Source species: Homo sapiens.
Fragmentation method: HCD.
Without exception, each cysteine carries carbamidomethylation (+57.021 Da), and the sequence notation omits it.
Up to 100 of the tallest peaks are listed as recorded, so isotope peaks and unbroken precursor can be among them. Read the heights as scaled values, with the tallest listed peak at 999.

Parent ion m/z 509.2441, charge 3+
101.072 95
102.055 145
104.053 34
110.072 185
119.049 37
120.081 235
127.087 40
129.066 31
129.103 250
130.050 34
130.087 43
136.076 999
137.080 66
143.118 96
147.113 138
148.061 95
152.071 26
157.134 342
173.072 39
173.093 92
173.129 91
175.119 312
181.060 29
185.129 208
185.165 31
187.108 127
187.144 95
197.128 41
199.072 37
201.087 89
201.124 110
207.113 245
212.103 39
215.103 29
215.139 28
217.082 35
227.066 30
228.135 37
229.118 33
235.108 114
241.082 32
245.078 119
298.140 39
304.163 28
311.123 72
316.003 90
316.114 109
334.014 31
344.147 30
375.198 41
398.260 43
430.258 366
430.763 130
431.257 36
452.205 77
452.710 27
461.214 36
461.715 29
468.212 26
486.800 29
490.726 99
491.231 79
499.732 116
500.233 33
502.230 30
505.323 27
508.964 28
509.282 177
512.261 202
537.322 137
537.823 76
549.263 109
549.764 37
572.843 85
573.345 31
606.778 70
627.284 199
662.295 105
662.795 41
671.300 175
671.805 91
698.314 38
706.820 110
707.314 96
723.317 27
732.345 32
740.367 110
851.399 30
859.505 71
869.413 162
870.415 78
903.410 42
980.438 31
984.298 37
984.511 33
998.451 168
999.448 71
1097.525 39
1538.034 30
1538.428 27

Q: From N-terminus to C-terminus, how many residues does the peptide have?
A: 13 residues.

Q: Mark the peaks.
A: y1 +R 175.12 | y2 +E 304.16 | y3 +A 375.20 | y4 +H 512.26 | y5 +D 627.28 | y6 +I 740.37 | y7 +E 869.41 | y8 +E 998.45 | y8(2+) 499.73 | y9 +V 1097.53 | y9(2+) 549.26 | y10(2+) +D 606.78 | y11(2+) +E 671.30 | y12(2+) +A 706.82 | b2 +LA 185.13 | y7-18 851.40 | y8-18 980.44 | y8-18(2+) 490.73 | y11-18(2+) 662.30 | y12-17(2+) 698.31 | a2 157.13 | internal AED 316.11 | internal EDV 344.15 | Imm-E 102.06 | Imm-H 110.07 | y8-18(2+) M+1 491.23 | y8(2+) M+1 500.23 | y9(2+) M+1 549.76 | y11-18(2+) M+1 662.80 | y11(2+) M+1 671.81 | y7 M+1 870.42 | y8 M+1 999.45

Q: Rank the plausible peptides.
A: LAEDVEEIDHAER
Match confidence: secure, 99%

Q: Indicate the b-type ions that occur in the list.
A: b2.

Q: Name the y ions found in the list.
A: y1, y2, y3, y4, y5, y6, y7, y8, y9, y10, y11 and y12.

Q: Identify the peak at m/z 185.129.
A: m/z 185.129 is b2: the first 2 residues (LA), charge 1+.

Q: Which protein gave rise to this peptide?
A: Plasma membrane calcium-transporting ATPase 1 (ATP2B1, P20020), residues 1086 to 1098.